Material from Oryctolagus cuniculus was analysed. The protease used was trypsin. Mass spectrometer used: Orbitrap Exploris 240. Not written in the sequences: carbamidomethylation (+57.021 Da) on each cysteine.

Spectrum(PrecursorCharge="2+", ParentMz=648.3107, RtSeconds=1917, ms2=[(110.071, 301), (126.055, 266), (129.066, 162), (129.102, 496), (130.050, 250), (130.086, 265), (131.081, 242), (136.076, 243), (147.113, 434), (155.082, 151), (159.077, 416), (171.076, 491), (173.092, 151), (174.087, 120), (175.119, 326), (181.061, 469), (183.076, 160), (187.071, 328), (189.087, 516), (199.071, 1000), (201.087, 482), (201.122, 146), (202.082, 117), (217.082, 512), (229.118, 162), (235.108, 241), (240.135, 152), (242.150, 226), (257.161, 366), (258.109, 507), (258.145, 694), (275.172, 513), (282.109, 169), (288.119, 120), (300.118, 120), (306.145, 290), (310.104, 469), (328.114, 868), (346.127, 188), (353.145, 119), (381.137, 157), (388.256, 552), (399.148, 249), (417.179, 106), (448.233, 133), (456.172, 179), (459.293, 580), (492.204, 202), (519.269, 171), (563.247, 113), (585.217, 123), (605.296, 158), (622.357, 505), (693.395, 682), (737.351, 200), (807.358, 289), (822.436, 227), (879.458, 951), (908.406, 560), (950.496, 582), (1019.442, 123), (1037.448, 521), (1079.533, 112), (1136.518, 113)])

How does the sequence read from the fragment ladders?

At charge 2+, a precursor m/z of 648.3107 gives a neutral mass of 1294.607 Da.

Stepping through the y ions from the C-terminus, beginning from water plus a proton (19.018):
y1 147.113: +128.095 = K
y2 275.172: +128.059 = Q
y3 388.256: +113.084 = L/I
y4 459.293: +71.037 = A
y5 622.357: +163.064 = Y
y6 693.395: +71.038 = A
y7 822.436: +129.041 = E
y8 879.458: +57.022 = G
y9 950.496: +71.038 = A
y10 1079.533: +129.037 = E
Delta mass, final y ion to intact peptide (MH+): 216.08 = maybe D + T, or E + S; order not shown

We read the b series from the N-terminus, starting from a proton (1.007):
b2 217.082: +216.075 = maybe D + T, or E + S; order not shown
b3 346.127: +129.045 = E

That gives {216.075}EAGEAYALQK; these steps do not settle the rest. L stands for leucine or isoleucine, which have the same mass.

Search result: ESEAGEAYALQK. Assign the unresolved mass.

216.075 = ES (calculated 216.075)
The peptide's calculated mass is 1294.604 Da.

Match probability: 99%
Peak labels: 129.066 is internal AG | 129.102 is y(1)-H2O | 130.086 is y(1)-NH3 | 136.076 is immonium Y | 147.113 is y(1) | 173.092 is internal EA-CO | 183.076 is internal EA-H2O | 187.071 is internal GE | 189.087 is a(2) | 199.071 is b(2)-H2O | 201.087 is internal EA | 217.082 is b(2) | 235.108 is internal AY | 242.150 is internal LQ | 257.161 is y(2)-H2O | 258.109 is internal EAG | 258.145 is y(2)-NH3 | 275.172 is y(2) | 288.119 is internal SEA | 306.145 is internal AYA | 328.114 is b(3)-H2O | 346.127 is b(3) | 388.256 is y(3) | 399.148 is b(4)-H2O | 456.172 is b(5)-H2O | 459.293 is y(4) | 585.217 is b(6)-H2O | 622.357 is y(5) | 693.395 is y(6) | 822.436 is y(7) | 879.458 is y(8) | 950.496 is y(9) | 1079.533 is y(10)
Probable second peptide in the scan: SAVETCQASWR [z=2] - 159.077 is b(2) | 175.119 is y(1) | 448.233 is y(3) | 519.269 is y(4) | 807.358 is y(6) | 908.406 is y(7) | 1037.448 is y(8) | 1136.518 is y(9)